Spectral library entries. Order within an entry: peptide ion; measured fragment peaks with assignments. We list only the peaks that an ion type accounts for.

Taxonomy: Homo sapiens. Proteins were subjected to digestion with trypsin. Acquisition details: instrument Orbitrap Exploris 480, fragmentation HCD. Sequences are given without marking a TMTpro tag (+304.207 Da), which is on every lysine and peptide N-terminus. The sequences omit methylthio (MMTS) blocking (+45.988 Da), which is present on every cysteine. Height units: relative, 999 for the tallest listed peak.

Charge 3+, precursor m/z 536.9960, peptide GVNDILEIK
215.139 84 int. LE-CO
225.124 41 int. LE-H2O
230.077 65 int. ND
243.134 129 int. LE
305.215 291 whole tag
362.236 225 b_1
451.320 605 y_1
461.305 155 b_2
564.404 196 y_2
575.346 115 b_3
690.374 999 b_4
693.448 148 y_3
775.461 38 a_5
803.458 187 b_5
806.536 65 y_4
Confidence: 99%

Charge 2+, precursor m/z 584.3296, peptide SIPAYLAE
136.076 999 imm Y
148.061 203 y_1
169.097 64 int. PA
219.098 144 y_2
305.215 121 whole tag
392.247 270 b_1
477.338 88 a_2
505.331 518 b_2
645.426 74 a_4
673.421 684 b_4
808.489 94 a_5
836.484 122 b_5
Confidence: 99%